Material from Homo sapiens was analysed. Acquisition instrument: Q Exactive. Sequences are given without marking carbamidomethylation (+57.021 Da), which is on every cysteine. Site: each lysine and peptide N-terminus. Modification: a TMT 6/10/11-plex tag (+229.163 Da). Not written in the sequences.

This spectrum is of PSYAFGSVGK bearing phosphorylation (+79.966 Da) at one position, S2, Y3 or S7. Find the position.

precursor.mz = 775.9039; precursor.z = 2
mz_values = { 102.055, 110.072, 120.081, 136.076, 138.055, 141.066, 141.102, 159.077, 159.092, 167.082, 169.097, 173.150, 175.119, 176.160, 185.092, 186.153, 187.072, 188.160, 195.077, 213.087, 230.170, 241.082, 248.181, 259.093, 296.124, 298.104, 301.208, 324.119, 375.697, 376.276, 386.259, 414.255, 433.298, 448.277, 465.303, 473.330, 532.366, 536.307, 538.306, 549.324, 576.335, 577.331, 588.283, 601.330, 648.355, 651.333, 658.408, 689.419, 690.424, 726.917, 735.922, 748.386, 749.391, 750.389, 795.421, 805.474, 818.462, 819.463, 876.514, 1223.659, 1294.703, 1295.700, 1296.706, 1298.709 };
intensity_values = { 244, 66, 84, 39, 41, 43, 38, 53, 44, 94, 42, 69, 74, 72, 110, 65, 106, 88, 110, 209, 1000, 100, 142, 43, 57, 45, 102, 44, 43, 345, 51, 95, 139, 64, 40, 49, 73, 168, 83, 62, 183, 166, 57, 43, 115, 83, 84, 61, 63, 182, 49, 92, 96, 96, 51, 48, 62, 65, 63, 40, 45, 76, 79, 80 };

The modification is located at S7, i.e. PSYAFGS(ph)VGK. Placement on S7 fits b4 at 648.355 and b5 at 795.421; placement on Y3 does not. b2 at 414.255, b4 at 648.355 and b5 at 795.421: consistent with S7, not with S2.

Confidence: almost certain
Fragment ions: y1 (376.276) | y2 (433.298) | y3 (532.366) | b2 (414.255) | b4 (648.355) | b5 (795.421) | y5-H3PO4 (658.408) | y6-H3PO4 (805.474) | y7-H3PO4 (876.514) | a2 (386.259) | a3 (549.324) | parent-H3PO4++ (726.917) | Imm-F (120.081) | Imm-Y (136.076) | tag ion (230.170)